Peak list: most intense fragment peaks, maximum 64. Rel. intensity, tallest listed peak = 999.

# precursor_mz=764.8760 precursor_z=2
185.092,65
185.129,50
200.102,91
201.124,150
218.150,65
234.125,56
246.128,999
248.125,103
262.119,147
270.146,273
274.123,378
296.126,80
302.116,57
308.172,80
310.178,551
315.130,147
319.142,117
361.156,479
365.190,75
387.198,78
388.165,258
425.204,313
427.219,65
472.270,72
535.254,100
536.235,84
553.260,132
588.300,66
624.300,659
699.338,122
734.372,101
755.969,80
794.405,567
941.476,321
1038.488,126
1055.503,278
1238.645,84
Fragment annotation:
- y2 +YK, 310.178
- y3 +D, 425.204
- y4 +Q, 553.260
- y5 +A, 624.300
- y7 +GI, 794.405
- y8 +F, 941.476
- b2 +SI, 201.124
- b3 +C(+57.02), 361.156
- y4-H2O, 535.254
- y4-NH3, 536.235
- y9-NH3, 1038.488
- internal IA, 185.129
- internal AQ, 200.102
- internal NF-CO, 234.125
- internal IC(+57.02)-CO, 246.128
- internal NF, 262.119
- internal IC(+57.02), 274.123
- internal AQD, 315.130
- internal NFG, 319.142
- internal C(+57.02)LN, 388.165
Suggested sequence: SIC(+57.02)LNFGIAQDYK
Estimated probability: 99%
Lower-ranked matches: none in contention
Monoisotopic mass: 1527.7392 Da
Precursor mass error: -1.1 ppm
Intensity explained: 77%
Cleavages seen: 8 of 12
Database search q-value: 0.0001
Precursor neutral mass: 1527.737 Da
Stretches of unproven order: S1-I2, L4-N5, G7-I8, Y12-K13

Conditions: Sample details: organism: Escherichia coli prey with Bdellovibrio bacteriovorus predator; strain: B. bacteriovorus HD100 Δbd0875 on E. coli S17-1; material: empty bdelloplasts enriched by Percoll gradient; genotype: predator deletion of bd0875 (MIDAS adhesin). Protease: trypsin. The instrument was Q Exactive, and the fragmentation method was HCD.